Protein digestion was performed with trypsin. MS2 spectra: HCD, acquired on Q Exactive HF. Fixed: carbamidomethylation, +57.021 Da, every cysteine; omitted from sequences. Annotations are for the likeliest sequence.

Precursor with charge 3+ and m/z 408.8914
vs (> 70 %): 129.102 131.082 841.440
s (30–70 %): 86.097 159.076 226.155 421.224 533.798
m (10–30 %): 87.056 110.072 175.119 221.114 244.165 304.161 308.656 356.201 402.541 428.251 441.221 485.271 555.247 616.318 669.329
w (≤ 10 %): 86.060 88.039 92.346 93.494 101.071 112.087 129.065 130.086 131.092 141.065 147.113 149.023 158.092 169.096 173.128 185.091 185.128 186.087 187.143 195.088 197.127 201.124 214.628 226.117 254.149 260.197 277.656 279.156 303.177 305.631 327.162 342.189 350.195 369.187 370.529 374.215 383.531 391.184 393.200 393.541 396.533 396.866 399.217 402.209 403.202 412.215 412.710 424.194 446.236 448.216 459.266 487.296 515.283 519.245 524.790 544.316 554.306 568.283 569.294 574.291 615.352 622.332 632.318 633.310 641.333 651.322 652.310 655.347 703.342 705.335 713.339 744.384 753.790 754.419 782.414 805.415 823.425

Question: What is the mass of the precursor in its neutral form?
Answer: 1223.652 Da, from (m/z − 1.00728) × 3.

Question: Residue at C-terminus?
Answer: K = lysine.

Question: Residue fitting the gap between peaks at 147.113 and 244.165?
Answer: The peaks are 97.052 apart, matching proline (P) with residue mass 97.053.

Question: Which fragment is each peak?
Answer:
y1 +K 147.113
y2 +P 244.165
y4 +PS 428.251
y4 2+ 214.628
y5 +S 515.283
y7 +QT 744.384
y8 +P 841.440
y8 2+ 421.224
y9 2+ +K 485.271
y10 2+ +P 533.798
y10 3+ 356.201
b2 +SA 159.076
y1-H2O 129.102
y1-NH3 130.086
y2-H2O 226.155
y8-H2O 823.425
y8-H2O 2+ 412.215
y8-NH3 2+ 412.710
y10-H2O 2+ 524.790
b2-H2O 141.065
a2 131.082
imm(Q) 101.071

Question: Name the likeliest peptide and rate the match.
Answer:
  SAPKPQTSPSPK: 99%